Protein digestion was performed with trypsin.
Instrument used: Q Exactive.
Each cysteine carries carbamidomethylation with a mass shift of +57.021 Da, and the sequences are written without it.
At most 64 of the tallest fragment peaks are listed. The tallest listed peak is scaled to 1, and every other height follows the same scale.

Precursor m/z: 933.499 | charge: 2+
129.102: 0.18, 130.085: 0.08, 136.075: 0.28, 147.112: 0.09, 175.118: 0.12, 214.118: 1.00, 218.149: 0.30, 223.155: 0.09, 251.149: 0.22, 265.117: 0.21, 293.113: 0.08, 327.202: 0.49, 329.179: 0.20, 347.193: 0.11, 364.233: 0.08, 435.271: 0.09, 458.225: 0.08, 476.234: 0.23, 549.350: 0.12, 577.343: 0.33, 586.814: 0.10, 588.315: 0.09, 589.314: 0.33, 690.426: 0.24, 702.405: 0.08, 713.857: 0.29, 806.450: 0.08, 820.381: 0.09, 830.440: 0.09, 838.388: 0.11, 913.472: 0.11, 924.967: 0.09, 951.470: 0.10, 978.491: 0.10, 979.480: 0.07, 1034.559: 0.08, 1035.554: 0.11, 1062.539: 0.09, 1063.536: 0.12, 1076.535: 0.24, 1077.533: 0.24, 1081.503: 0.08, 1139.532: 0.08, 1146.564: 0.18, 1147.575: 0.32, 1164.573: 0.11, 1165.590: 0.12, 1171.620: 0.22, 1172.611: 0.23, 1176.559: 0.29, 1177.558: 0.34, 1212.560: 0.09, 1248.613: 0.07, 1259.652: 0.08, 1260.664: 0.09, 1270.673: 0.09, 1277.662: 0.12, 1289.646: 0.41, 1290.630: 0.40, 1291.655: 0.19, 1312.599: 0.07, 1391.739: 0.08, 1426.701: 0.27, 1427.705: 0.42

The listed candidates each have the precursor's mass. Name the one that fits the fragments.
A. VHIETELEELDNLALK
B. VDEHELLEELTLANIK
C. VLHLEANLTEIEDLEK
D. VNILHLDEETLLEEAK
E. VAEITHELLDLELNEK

Option D: VNILHLDEETLLEEAK.

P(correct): 0.99
Peak assignments: b2 = 214.12, b3 = 327.20, y12 isotope = 1427.71, y11 = 1289.65, y10 isotope = 1177.56, b5 = 577.34, y5 = 589.31, y2 = 218.15, y12²⁺ = 713.86, y10 = 1176.56, y12 = 1426.70, b6 = 690.43, y4 = 476.23, int. LH = 251.15, y3-H2O = 329.18, b10-H2O = 1146.56, y1-H2O = 129.10, b9 = 1063.54, b11 = 1277.66, a5 = 549.35, b10 = 1164.57, y3 = 347.19, y1 = 147.11, int. LH-CO = 223.16, b11-H2O isotope = 1260.66, int. ILH = 364.23, b11-H2O = 1259.65, y4-H2O = 458.23, y6 = 702.41, y1-NH3 = 130.09